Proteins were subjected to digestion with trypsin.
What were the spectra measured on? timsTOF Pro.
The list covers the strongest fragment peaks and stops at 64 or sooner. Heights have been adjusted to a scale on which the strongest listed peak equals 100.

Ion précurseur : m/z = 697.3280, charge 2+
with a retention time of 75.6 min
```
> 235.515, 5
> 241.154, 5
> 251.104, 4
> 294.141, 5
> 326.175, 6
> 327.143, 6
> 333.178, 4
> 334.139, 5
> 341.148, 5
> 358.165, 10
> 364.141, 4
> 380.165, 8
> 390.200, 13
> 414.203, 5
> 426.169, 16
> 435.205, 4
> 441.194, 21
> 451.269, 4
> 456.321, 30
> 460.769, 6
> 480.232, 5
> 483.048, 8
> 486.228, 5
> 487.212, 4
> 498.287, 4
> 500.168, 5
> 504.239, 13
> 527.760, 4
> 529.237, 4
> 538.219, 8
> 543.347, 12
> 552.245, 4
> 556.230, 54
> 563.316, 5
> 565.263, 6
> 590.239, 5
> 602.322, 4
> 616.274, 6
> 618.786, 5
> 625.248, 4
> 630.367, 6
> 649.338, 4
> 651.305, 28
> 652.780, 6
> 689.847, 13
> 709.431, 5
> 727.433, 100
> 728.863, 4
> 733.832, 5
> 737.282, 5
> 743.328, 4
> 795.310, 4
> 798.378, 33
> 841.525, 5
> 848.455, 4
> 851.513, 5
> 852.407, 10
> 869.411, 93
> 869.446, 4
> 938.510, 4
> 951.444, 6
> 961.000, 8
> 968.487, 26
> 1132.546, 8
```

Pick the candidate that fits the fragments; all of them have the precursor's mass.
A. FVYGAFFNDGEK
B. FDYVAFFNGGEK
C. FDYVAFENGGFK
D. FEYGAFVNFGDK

Which one? B, FDYVAFFNGGEK.

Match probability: 0.99
What each peak is: y3 = 333.178 | y4 = 390.200 | y5 = 504.239 | y6 = 651.305 | y7 = 798.378 | y8 = 869.411 | y8++ = 435.205 | y9 = 968.487 | b3 = 426.169 | b6 = 743.328 | y5-H2O = 486.228 | y5-NH3 = 487.212 | y9-NH3 = 951.444